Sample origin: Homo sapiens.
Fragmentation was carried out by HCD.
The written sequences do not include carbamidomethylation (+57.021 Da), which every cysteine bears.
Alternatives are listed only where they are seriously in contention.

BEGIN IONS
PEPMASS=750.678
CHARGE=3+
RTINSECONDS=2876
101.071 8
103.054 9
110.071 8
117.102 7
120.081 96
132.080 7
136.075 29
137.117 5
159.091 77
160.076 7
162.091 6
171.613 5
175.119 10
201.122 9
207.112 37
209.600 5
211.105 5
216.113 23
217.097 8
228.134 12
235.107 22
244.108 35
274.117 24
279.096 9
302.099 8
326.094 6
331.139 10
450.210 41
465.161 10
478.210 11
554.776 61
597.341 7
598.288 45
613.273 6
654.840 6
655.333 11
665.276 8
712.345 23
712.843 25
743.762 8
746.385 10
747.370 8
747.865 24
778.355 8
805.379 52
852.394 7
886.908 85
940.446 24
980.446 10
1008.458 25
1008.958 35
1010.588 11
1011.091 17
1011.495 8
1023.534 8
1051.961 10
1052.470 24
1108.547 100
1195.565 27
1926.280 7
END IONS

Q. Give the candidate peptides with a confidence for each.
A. FSGWYDADLSPAGHEEAKRGG
ID confidence: 99%

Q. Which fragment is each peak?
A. y11+ (1108.547), Imm-F (120.081), y17++ (886.908), Imm-W (159.091), y11++ (554.776), y16++ (805.379), y12++ (598.288), a4+ (450.210), a2+ (207.112), internal-GW (244.108), y19++ iso1 (1008.958), Imm-Y (136.075), y12+ (1195.565), y19++ (1008.458), y14++ iso1 (712.843), b3-H2O+ (274.117), y9+ (940.446), y20++ iso1 (1052.470), y15++ (747.865), internal-GW-CO (216.113), y14++ (712.345), b2+ (235.107), b4+ (478.210), y7+ (746.385), internal-YDAD (465.161), y20++ (1051.961), internal-SGW (331.139), internal-LS (201.122), internal-YD (279.096), y10+ (1011.495), Imm-H (110.071), internal-DAD (302.099), b2-H2O+ (217.097), y13++ (654.840)

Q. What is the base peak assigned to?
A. The peak at m/z 1108.547 is y11+: the last 11 residues (PAGHEEAKRGG), charge 1+.

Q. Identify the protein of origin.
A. Phosphoglycerate mutase 1 (PGAM1, P18669), residues 22 to 42.